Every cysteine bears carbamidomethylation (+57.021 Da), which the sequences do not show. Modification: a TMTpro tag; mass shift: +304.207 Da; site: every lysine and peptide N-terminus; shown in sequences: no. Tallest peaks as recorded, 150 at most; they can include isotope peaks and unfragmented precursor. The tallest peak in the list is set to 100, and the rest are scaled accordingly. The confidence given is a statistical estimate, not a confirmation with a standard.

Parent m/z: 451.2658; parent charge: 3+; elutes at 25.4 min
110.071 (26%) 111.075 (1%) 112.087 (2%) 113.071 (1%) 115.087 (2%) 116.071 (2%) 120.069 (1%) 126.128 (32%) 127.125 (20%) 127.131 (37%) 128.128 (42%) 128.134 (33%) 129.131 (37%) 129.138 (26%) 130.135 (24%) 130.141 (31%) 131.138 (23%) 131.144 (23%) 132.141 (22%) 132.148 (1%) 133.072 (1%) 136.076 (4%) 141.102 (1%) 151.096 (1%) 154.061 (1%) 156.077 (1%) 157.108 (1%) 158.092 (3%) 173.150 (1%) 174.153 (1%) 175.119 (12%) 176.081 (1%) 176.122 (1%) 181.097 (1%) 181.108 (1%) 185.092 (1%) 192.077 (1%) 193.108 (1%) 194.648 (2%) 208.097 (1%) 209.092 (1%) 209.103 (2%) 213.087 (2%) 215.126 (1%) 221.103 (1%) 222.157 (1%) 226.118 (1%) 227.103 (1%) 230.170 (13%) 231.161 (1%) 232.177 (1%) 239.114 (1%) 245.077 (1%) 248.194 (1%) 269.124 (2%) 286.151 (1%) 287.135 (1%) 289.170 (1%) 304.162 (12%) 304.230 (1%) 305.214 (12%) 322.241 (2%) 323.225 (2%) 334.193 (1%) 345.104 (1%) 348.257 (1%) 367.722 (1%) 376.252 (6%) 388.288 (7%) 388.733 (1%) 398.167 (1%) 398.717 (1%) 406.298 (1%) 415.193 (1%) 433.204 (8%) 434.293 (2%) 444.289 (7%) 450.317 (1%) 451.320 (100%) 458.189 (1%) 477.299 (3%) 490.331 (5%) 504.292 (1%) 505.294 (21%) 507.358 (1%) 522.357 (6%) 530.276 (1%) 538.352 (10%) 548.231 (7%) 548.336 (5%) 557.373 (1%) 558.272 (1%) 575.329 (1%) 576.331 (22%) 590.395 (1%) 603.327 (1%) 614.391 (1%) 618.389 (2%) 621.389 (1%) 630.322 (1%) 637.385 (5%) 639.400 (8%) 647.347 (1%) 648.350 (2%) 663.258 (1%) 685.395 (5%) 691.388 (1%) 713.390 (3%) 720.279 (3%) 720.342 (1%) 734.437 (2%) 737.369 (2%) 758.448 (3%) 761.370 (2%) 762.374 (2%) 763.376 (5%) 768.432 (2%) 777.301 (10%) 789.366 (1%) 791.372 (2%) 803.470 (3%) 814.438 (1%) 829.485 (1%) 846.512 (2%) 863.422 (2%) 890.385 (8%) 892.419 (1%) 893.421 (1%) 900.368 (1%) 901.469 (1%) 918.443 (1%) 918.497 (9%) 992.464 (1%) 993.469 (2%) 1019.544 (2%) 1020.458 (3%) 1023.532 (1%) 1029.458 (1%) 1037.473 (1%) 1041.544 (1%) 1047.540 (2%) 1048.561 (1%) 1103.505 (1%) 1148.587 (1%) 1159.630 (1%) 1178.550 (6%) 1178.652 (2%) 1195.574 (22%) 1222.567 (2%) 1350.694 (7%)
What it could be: {"AEAHTSK": 0.98}
Mods: only the fixed ones | Calculated mass: 1350.7753 Da | Intensity explained: 56% | Backbone bonds with an ion: 6 of 6 | Protein match: PALM2-AKAP2 fusion protein (Pakap, O54931) | Residues: 805-811 | Organism: Mus musculus | Precursor neutral mass: 1350.776 Da | Order not fixed by the main ion series: none
Peak assignments: 538.352 (y2), 639.400 (y3), 388.733 (y4(2+)), 376.252 (b1), 505.294 (b2), 576.331 (b3), 713.390 (b4), 814.438 (b5), 901.469 (b6), 434.293 (y1-17), 621.389 (y3-18), 758.448 (y4-18), 829.485 (y5-18), 398.717 (b5-18(2+)), 348.257 (a1), 477.299 (a2), 548.336 (a3), 685.395 (a4), 110.071 (imm H), 305.214 (intact tag), 126.128 (tag reporter), 127.125 (tag reporter), 127.131 (tag reporter), 128.128 (tag reporter), 128.134 (tag reporter), 129.131 (tag reporter), 129.138 (tag reporter), 130.135 (tag reporter), 130.141 (tag reporter), 131.138 (tag reporter), 131.144 (tag reporter), 132.141 (tag reporter), 132.148 (tag reporter), 111.075 (imm H M+1)
Another precursor seems to contribute: RLGGDDEER (3+, m/z 450.90): 175.119 (y1), 304.162 (y2), 433.204 (y3), 548.231 (y4), 663.258 (y5), 720.279 (y6), 777.301 (y7), 803.470 (b5), 890.385 (y8), 918.497 (b6), 1047.540 (b7)

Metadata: Sample: Mus musculus. Sample details: material: chondrocytes; extract: total protein (unenriched); fraction: 01. Proteolytic enzyme: trypsin. Spectra were acquired on Orbitrap Fusion Lumos.